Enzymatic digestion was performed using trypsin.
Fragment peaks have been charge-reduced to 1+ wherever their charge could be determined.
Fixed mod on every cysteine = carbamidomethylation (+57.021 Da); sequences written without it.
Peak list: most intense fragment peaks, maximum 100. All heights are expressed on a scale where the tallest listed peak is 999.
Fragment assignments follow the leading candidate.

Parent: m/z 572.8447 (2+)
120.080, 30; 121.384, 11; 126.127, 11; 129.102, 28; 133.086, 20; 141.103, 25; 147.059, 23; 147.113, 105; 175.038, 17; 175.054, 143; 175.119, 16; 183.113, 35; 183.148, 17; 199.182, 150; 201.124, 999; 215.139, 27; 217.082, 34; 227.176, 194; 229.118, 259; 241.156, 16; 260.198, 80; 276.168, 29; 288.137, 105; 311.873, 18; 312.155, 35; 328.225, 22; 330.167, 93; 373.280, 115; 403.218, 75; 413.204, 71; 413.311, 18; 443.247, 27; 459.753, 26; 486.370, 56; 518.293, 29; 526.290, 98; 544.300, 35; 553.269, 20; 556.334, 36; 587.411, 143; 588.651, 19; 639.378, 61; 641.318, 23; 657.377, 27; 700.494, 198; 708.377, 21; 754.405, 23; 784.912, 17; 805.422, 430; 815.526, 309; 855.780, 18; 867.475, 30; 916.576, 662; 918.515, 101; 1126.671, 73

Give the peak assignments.
y1 +K 147.113
y2 +I 260.198
y3 +L 373.280
y4 +I 486.370
y5 +T 587.411
y6 +L 700.494
y7 +D 815.526
y8 +T 916.576
b2 +DL 229.118
b3 +T 330.167
y1-H2O 129.102
b3-H2O 312.155
b6-H2O 641.318
b7-H2O 754.405
b8-H2O 867.475
a2 201.124
internal IL-CO 199.182
internal LT 215.139
internal TD 217.082
internal IL 227.176
internal LTI 328.225

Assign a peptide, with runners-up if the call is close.
#1 DLTDLTILIK, confident, 99%

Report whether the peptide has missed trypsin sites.
No, none.

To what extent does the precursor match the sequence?
Theoretical m/z = 572.8448, thus error = -0.2 ppm.

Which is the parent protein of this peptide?
Aconitate hydratase, mitochondrial (LOC113494725, A0A7E5VL02, Trichoplusia ni), residues 584 to 593.

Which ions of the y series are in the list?
y1, y2, y3, y4, y5, y6, y7 and y8.